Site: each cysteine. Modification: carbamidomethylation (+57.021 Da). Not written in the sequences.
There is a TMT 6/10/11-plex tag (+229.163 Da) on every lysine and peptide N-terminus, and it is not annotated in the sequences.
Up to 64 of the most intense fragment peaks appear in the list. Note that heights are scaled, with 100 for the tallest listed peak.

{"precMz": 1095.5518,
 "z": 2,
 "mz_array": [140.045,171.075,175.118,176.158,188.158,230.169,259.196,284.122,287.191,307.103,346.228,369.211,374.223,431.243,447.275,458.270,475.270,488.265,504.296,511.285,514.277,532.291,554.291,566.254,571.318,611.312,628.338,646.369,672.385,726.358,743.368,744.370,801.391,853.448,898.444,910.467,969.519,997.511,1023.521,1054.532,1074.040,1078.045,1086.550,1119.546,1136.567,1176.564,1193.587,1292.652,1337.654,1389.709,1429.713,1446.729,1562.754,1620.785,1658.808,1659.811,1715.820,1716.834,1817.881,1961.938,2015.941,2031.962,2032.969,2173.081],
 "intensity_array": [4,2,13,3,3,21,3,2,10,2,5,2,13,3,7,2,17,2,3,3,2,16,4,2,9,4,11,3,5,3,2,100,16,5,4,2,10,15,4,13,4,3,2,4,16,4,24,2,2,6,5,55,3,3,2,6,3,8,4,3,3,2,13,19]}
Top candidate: GSTGPDGPVGP(+15.99)P(+15.99)GPQGP(+15.99)P(+15.99)GLR, moderate, 75%; another sequence or form, very weak, 25%
Observed mass: 2189.089 Da
Matched peaks: 171.075 internal GP(+15.99), 175.118 y(1), 230.169 whole tag, 259.196 a(1), 284.122 internal GP(+15.99)P(+15.99), 287.191 b(1), 346.228 a(2), 374.223 b(2), 447.275 a(3), 458.270 y(4), 475.270 b(3), 504.296 a(4), 514.277 b(4)-H2O, 532.291 b(4), 554.291 y(5)-NH3, 566.254 internal P(+15.99)P(+15.99)GPQG, 571.318 y(5), 611.312 y(6)-NH3, 628.338 y(6), 726.358 b(6)-H2O, 744.370 b(6), 801.391 b(7), 853.448 y(8), 898.444 b(8), 910.467 y(9), 969.519 a(9), 997.511 b(9), 1023.521 y(10), 1054.532 b(10), 1086.550 parent-H2O++, 1119.546 y(11)-NH3, 1136.567 y(11), 1176.564 y(12)-NH3, 1193.587 y(12), 1292.652 y(13), 1337.654 b(13), 1389.709 y(14), 1429.713 y(15)-NH3, 1446.729 y(15), 1562.754 b(15), 1658.808 y(17), 1715.820 y(18)

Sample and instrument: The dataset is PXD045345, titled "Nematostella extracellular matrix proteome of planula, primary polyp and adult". The biological material was derived from Nematostella vectensis. Recorded for this sample: material: decellularized mesoglea (extracellular matrix). The digest was prepared with trypsin. Acquisition was done on Q Exactive.